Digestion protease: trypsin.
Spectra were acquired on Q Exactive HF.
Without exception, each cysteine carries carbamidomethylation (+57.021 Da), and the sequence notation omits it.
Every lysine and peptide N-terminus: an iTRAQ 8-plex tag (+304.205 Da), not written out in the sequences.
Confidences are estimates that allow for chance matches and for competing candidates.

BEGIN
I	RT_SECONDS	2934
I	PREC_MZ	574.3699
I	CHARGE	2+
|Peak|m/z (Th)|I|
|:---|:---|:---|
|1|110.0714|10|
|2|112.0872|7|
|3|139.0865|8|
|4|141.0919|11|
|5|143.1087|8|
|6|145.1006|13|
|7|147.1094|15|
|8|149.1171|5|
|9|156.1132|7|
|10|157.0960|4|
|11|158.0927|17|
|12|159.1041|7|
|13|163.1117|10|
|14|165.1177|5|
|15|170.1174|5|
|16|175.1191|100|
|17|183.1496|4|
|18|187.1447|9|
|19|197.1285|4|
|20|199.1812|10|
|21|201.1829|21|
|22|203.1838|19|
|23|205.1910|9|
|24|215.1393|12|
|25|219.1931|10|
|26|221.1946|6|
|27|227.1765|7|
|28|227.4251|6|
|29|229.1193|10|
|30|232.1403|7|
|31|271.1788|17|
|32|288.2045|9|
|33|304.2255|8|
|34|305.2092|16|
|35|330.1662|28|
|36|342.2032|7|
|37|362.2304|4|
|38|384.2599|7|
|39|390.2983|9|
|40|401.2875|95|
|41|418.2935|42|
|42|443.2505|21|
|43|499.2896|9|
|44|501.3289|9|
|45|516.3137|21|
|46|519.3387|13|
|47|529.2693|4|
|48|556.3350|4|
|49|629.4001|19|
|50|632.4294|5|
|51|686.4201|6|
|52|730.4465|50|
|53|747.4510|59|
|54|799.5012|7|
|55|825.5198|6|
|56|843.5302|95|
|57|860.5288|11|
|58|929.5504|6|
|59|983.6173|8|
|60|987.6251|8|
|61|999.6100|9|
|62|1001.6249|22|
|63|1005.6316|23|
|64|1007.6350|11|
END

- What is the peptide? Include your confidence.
  ITLDLIR
Confidence in the match: firm

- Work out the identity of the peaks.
  - 112.0872: imm. R-NH3
- 158.0927: y1-NH3
- 175.1191: y1
- 187.1447: internal-TL-CO
- 197.1285: internal-TL-H2O
- 199.1812: internal-LI-CO
- 215.1393: internal-TL
- 227.1765: internal-LI
- 229.1193: internal-LD
- 271.1788: y2-NH3
- 288.2045: y2
- 330.1662: internal-TLD
- 342.2032: internal-LDL
- 384.2599: y3-NH3
- 390.2983: a1
- 401.2875: y3
- 418.2935: b1
- 443.2505: internal-TLDL
- 499.2896: y4-NH3
- 501.3289: b2-H2O
- 516.3137: y4
- 519.3387: b2
- 629.4001: y5
- 632.4294: b3
- 730.4465: y6
- 747.4510: b4
- 860.5288: b5

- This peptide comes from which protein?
  S1 RNA-binding domain-containing protein 1 (SRBD1, A0A452EW02), residues 1001 to 1007 (not unique: other genes encoding it, 5).

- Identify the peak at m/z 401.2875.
  Ion: y3. m/z: 401.2875. Corresponds to the last 3 residues (LIR), charge 1+.

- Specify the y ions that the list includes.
  y1, y2, y3, y4, y5 and y6.

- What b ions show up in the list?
  b1, b2, b3, b4 and b5.